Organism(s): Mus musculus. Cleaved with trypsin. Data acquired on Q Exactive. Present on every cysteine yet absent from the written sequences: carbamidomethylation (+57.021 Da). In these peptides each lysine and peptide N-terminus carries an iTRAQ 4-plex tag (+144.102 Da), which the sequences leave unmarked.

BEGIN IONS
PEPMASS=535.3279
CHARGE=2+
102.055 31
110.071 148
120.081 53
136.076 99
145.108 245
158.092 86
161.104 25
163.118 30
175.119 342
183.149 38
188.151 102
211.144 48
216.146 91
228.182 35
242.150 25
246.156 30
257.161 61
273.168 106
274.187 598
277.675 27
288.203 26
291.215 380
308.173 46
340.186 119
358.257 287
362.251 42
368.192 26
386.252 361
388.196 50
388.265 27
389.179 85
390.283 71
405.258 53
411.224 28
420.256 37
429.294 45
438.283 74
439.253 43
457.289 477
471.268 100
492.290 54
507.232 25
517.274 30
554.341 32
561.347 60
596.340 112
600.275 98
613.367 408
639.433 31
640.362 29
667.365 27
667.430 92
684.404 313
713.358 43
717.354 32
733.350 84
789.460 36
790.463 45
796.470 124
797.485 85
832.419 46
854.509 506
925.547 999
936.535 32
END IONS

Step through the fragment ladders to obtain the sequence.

From precursor m/z 535.3279 and charge 2+, the neutral mass comes to 1068.641 Da.

Series: y; read from: C-terminus; start: water plus a proton (19.018):
y1 175.119: +156.101 = R
y2 274.187: +99.068 = V
y(n) 613.367: +339.180 = residues left unassigned
y(n) 684.404: +71.037 = A
y(n) 797.485: +113.081 = L/I
y(n) 854.509: +57.024 = G
Step from the final y ion to the whole peptide (MH+): 215.14 = A with the terminal +144.10

We read the b series from the N-terminus, starting from a proton (1.007):
b1 216.146: +215.139 = A with the terminal +144.10
b2 273.168: +57.022 = G
b3 386.252: +113.084 = L/I
b4 457.289: +71.037 = A
b5 554.341: +97.052 = P
b6 667.430: +113.089 = L/I
b7 796.470: +129.040 = E
Last b -> MH+ - H2O (whole peptide): 255.17 = a gap that fits R + V (order open)

For the matched peptide, AGLAPLEVR, the calculated mass is 1068.641 Da. These steps cannot tell L from I.

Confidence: near certain, 99%
Interpreted peaks:
- y_1+, 175.12
- y_2+, 274.19
- y_5+, 613.37
- y_6+, 684.40
- y_7+, 797.49
- y_8+, 854.51
- b_1+, 216.15
- b_2+, 273.17
- b_3+, 386.25
- b_4+, 457.29
- b_5+, 554.34
- b_6+, 667.43
- b_7+, 796.47
- y_1-NH3+, 158.09
- y_2-NH3+, 257.16
- y_5-NH3+, 596.34
- a_1+, 188.15
- a_3+, 358.26
- a_4+, 429.29
- a_6+, 639.43
- internal-PL-CO, 183.15
- internal-PL, 211.14
- internal-GLA, 242.15
- internal-PLE, 340.19
- internal-APLE, 411.22
- internal-PLEV, 439.25
- imm. E, 102.06
- cleaved tag, 145.11